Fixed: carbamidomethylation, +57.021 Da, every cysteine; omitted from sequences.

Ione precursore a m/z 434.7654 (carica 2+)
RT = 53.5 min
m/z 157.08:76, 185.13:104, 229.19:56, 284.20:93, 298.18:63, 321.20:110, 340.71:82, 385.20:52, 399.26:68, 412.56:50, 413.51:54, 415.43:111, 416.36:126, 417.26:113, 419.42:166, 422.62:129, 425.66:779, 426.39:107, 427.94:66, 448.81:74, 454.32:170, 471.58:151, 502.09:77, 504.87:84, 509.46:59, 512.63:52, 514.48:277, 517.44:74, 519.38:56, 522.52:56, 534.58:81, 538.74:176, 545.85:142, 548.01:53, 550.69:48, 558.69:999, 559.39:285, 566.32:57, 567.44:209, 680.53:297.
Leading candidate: STIIGEIK[Label:13C(6)15N(2)] (40%)
Assignments:
m/z 157.08:76 (n/a), 185.13:104 (n/a), 229.19:56 (n/a), 284.20:93 (b3-H2O or y5²⁺), 298.18:63 (n/a), 321.20:110 (n/a), 340.71:82 (y6²⁺), 385.20:52 (n/a), 399.26:68 (n/a), 412.56:50 (n/a), 413.51:54 (n/a), 415.43:111 (b4), 416.36:126 (n/a), 417.26:113 (n/a), 419.42:166 (n/a), 422.62:129 (n/a), 425.66:779 (parent-H2O²⁺), 426.39:107 (n/a), 427.94:66 (n/a), 448.81:74 (n/a), 454.32:170 (y4), 471.58:151 (n/a), 502.09:77 (n/a), 504.87:84 (n/a), 509.46:59 (n/a), 512.63:52 (n/a), 514.48:277 (n/a), 517.44:74 (n/a), 519.38:56 (n/a), 522.52:56 (n/a), 534.58:81 (n/a), 538.74:176 (n/a), 545.85:142 (n/a), 548.01:53 (n/a), 550.69:48 (n/a), 558.69:999 (n/a), 559.39:285 (n/a), 566.32:57 (n/a), 567.44:209 (y5), 680.53:297 (y6).

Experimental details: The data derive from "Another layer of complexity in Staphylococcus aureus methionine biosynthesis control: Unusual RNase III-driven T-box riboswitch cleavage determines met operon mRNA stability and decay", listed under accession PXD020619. Material from Staphylococcus aureus subsp. aureus str. Newman was analysed. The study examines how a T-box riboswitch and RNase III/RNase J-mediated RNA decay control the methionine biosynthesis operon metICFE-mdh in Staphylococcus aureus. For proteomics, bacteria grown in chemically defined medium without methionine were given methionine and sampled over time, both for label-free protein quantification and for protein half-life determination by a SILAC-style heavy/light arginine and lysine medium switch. The protease used was trypsin. MS2 fragmentation method: CID. Fragment masses are of low resolution, good to about 0.5 m/z.